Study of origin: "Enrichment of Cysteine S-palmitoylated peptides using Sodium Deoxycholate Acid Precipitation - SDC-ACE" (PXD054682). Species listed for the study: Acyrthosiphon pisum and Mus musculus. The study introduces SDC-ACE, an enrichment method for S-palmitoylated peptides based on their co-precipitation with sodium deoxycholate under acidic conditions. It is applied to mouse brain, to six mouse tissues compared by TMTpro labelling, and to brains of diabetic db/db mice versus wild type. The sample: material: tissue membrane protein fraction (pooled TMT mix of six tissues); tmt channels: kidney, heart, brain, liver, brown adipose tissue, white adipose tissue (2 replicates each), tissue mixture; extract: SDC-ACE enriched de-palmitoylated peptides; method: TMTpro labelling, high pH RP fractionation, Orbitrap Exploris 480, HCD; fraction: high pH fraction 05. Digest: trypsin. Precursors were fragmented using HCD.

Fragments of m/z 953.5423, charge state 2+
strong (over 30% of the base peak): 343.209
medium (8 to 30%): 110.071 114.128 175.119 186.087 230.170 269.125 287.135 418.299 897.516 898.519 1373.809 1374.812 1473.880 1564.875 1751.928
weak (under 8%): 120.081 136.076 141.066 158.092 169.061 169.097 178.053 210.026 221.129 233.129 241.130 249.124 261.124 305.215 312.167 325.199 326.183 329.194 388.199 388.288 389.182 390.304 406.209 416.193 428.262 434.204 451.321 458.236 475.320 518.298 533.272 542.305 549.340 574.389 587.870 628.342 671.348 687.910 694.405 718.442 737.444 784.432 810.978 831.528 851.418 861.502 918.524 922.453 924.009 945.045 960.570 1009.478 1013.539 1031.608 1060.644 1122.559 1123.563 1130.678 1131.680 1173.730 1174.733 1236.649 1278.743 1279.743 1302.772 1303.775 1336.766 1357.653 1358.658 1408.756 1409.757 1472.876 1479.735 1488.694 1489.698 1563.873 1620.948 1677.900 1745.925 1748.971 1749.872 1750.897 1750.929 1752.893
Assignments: {"immonium F": 120.081, "a2": 158.092, "b2-NH3": 169.061, "y1": 175.119, "b2": 186.087, "b3-H2O": 269.125, "b3": 287.135, "cleaved tag": 305.215, "y3-H2O": 325.199, "y3-NH3": 326.183, "y3": 343.209, "a4": 406.209, "b4-H2O": 416.193, "b4": 434.204, "y4": 458.236, "b5": 533.272, "y6": 628.342, "int. K[+304.2071]GLD": 718.442, "y7": 1060.644, "y8": 1173.730, "y8 M+1": 1174.733, "b9": 1278.743, "b9 M+1": 1279.743, "y9": 1302.772, "y10": 1373.809, "y11": 1472.876, "b12": 1563.873}
Candidate: ANTFVAELK[+304.2071]GLDPAR
Est. probability: 99%
Molecular formula: C79[13C]7H141N21[15N]2O25; Theoretical neutral mass: 1905.0645 Da; Mass error: +2.9 ppm; Explained intensity: 43%; Bond coverage: 11 of 14; Species: Mus musculus; Order not fixed by the main ion series: A1-N2, G10-L11, P13-A14